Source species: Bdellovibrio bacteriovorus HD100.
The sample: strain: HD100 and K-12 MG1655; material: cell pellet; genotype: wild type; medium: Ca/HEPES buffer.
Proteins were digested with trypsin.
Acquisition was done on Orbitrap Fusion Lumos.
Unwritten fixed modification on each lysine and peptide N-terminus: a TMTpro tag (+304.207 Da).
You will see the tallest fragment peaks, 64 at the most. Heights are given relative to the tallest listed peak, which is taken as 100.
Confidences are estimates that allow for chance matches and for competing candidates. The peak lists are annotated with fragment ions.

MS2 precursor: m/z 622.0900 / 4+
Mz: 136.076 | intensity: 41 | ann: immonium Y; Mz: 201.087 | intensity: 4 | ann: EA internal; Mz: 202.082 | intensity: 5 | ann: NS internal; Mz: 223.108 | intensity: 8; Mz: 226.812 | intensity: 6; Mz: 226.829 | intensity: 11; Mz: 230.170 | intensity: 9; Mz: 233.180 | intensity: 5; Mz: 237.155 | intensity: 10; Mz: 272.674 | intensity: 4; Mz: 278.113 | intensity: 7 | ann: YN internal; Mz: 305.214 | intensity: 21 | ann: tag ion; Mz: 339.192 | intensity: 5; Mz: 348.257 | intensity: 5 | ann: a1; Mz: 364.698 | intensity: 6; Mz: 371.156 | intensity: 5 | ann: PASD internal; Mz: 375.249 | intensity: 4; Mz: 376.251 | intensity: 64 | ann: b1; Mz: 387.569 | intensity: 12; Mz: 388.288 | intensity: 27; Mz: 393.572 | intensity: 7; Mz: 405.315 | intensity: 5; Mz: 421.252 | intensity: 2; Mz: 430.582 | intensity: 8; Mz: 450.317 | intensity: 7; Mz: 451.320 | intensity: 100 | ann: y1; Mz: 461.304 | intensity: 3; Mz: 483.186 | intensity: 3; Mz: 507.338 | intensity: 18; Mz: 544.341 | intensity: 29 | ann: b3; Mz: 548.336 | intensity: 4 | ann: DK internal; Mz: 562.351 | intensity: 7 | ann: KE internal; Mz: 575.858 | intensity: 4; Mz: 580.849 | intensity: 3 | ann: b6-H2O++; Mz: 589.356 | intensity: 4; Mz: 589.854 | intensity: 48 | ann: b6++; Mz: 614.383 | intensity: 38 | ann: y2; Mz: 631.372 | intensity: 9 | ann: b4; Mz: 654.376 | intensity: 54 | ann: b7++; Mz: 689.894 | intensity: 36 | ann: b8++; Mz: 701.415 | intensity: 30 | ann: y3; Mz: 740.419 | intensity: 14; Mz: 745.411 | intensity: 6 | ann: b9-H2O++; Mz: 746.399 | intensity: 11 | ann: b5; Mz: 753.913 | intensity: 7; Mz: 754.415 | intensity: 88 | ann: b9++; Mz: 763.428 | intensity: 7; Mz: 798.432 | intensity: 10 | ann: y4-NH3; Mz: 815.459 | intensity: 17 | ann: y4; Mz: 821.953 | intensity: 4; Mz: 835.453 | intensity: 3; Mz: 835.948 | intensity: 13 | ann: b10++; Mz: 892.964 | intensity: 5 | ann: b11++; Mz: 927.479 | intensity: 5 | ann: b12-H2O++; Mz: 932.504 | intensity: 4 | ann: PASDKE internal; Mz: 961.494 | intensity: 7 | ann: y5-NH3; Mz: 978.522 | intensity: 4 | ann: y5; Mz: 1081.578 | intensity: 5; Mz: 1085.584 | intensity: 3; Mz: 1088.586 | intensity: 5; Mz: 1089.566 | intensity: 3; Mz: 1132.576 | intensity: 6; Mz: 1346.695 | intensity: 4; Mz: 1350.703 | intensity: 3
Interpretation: APASDKEAEYNSYK
Estimated confidence: 0.99
Alternatives: none
PTMs: only the fixed ones | Chemical formula: C92[13C]21H176N20[15N]6O35 | Precursor mass error: -0.4 ppm | Share of listed intensity explained: 74% | Backbone bonds with an ion: 12 of 13 | Protein: Component of the Tol biopolymer transport system (Bd2053, Q6MLF8) | Measured neutral mass: 2484.331 Da | Order not shown by the fragments: P2-A3